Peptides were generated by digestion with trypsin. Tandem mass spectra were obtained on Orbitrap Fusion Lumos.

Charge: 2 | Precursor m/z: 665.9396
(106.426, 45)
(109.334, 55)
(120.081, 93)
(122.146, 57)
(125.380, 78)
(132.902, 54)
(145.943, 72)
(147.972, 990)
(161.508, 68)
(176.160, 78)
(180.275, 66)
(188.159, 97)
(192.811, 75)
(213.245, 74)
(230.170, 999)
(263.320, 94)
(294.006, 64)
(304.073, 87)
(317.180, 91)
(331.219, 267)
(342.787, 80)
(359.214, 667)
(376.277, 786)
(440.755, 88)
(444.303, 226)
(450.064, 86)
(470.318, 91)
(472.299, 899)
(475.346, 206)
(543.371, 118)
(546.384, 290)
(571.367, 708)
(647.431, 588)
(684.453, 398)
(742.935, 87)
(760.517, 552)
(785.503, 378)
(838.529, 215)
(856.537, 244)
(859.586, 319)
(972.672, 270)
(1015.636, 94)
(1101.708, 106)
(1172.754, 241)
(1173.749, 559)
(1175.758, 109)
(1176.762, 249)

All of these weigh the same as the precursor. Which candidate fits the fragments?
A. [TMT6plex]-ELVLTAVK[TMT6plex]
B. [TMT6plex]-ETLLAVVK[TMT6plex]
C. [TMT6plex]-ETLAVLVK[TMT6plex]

Choose A, [TMT6plex]-ELVLTAVK[TMT6plex]. b and y ions matched: 13 for A, 5 for B and 5 for C.

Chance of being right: 99%
Annotation: tag ion at 230.17; b2 at 472.30; y1 at 376.28; b3 at 571.37; b1 at 359.21; y4 at 647.43; y5 at 760.52; b4 at 684.45; b5 at 785.50; y6 at 859.59; y3 at 546.38; y7 at 972.67; a1 at 331.22; b6 at 856.54; a2 at 444.30; b6-H2O at 838.53; y2 at 475.35; a3 at 543.37